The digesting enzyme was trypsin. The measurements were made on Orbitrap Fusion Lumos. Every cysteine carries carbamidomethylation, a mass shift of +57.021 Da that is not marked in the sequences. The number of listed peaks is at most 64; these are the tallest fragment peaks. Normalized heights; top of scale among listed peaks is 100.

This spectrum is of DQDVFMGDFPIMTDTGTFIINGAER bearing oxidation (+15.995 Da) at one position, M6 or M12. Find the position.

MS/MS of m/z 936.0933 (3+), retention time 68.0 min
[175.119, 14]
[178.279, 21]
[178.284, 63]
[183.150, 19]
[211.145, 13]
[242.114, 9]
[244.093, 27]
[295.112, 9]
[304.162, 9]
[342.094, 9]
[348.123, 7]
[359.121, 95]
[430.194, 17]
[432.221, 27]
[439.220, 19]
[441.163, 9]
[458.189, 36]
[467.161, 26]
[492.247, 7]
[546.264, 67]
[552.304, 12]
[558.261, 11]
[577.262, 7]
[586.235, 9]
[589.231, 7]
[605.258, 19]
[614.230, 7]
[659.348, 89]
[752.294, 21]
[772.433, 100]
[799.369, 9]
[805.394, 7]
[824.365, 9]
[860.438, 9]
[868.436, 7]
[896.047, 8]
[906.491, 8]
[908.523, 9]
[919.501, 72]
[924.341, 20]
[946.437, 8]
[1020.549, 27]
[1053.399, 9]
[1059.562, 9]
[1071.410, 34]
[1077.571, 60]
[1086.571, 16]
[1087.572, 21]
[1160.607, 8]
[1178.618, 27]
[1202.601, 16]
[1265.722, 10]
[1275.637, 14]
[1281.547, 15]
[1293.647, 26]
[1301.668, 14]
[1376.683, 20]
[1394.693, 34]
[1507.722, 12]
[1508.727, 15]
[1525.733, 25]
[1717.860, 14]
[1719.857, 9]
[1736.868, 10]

What is seen for b6 at 752.294, b9 at 1071.410 and y14 at 1525.733 fits M6 and does not fit M12. The modification resides on M6; written in full, DQDVFM(ox)GDFPIMTDTGTFIINGAER.

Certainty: high, 99%
Marked peaks: 772.433: y7, 359.121: b3, 659.348: y6, 919.501: y8, 546.264: y5, 1077.571: y10, 458.189: b4, 1071.410: b9, 1394.693: y13, 244.093: b2, 1020.549: y9, 1178.618: y11, 432.221: y4, 467.161: int FM(ox)GD, 1293.647: y12, 1525.733: y14, 752.294: b6, 924.341: b8, 1376.683: y13-18, 183.150: int PI-28, 605.258: b5, 430.194: a4, 1281.547: b11, 1508.727: y14-18 M+1, 175.119: y1, 1717.860: y16-18, 1275.637: y12-18, 211.145: int PI, 1507.722: y14-18, 558.261: int PIMTD, 1059.562: y10-18, 1053.399: b9-18, 342.094: b3-17, 441.163: b4-17, 295.112: int FM(ox), 304.162: y2, 1160.607: y11-18, 348.123: int MTD, 868.436: y16^2, 577.262: a5